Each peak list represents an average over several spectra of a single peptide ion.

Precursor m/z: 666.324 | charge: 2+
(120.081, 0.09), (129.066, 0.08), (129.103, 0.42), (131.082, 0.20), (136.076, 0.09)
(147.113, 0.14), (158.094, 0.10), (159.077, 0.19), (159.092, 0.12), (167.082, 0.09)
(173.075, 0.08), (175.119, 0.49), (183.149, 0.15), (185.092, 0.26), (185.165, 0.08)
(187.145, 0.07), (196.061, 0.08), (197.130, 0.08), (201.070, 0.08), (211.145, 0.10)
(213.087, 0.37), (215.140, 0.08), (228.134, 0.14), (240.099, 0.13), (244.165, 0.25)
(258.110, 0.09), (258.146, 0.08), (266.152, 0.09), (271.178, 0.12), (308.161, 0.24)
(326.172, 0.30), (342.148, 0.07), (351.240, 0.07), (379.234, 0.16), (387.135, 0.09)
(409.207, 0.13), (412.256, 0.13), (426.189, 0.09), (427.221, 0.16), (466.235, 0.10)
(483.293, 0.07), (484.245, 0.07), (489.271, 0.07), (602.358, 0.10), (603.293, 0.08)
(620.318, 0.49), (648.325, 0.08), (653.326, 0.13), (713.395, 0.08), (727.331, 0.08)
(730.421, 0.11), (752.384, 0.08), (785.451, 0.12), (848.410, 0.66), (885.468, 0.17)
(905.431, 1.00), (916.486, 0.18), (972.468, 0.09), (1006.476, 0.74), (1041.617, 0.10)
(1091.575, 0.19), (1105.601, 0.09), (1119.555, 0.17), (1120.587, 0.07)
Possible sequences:
* DPLTGPMPYQGR: firm
Modified residues: none | Elemental formula: C58H90N16O18S | Calculated monoisotopic mass: 1330.6340 Da | Source protein: Succinate--CoA ligase [ADP-forming] subunit beta (sucC, P0A836) | Protein positions: 150-161 | Taxon: Escherichia coli | Stretches of unproven order: D1-P2, P6-M7, P8-G11
Explained peaks: 905.431 y8; 1006.476 y9; 848.410 y7; 175.119 y1; 620.318 y5; 213.087 b2; 326.172 b3; 185.092 a2; 308.161 b3-H2O; 131.082 int(TG-CO); 159.077 int(TG); 1119.555 y10; 427.221 b4; 183.149 int(PL-CO); 409.207 b4-H2O; 466.235 b5-H2O; 211.145 int(PL); 158.094 y1-NH3; 136.076 Y immonium; 197.130 int(LT-H2O); 603.293 y5-NH3; 215.140 int(LT); 484.245 b5; 187.145 int(LT-CO)

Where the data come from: This one is from Escherichia coli. Fragmented by HCD.